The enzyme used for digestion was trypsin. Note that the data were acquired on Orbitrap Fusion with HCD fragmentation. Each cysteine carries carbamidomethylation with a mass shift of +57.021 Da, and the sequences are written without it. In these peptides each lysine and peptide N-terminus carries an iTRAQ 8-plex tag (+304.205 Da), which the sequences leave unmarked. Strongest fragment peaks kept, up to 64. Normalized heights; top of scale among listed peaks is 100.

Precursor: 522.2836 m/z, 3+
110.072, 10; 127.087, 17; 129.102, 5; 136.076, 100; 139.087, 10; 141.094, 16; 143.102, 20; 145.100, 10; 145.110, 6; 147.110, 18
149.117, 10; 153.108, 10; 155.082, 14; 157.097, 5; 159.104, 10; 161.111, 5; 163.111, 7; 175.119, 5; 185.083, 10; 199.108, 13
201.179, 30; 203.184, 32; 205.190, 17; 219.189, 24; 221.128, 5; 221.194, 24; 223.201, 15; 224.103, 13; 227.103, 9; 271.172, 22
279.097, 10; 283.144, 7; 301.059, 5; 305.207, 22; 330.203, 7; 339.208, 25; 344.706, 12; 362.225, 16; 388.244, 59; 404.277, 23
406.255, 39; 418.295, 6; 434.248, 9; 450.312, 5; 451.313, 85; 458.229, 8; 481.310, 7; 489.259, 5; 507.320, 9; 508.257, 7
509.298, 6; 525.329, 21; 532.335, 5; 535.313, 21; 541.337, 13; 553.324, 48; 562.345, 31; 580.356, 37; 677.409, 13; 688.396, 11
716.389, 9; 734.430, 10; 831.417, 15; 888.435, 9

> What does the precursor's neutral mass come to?
M = (m/z − 1.00728) × 3 = 1563.829 Da.

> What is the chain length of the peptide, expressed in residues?
Residues: 8.

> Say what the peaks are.
- internal GP-CO, 127.087
- imm(Y), 136.076
- internal GP, 155.082
- internal PE-CO, 199.108
- internal PE, 227.103
- internal YD, 279.097
- y3-H2O++, 330.203
- y3++, 339.208
- b1, 406.255
- y1, 451.313
- a2, 525.329
- b2-H2O, 535.313
- b2, 553.324
- y2-H2O, 562.345
- y2, 580.356
- y3, 677.409
- a3, 688.396
- b3, 716.389
- y4, 734.430
- b4, 831.417
- b5, 888.435

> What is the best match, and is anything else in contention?
#1 TFYDGPEK 0.99

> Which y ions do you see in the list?
y1, y2, y3 and y4.

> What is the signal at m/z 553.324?
The signal at m/z 553.324 corresponds to b2, namely the first 2 residues (TF), charge 1+.

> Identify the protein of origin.
NADH dehydrogenase [ubiquinone] 1 beta subcomplex subunit 5, mitochondrial (NDUFB5, A0A8D0U647), residues 124 to 131.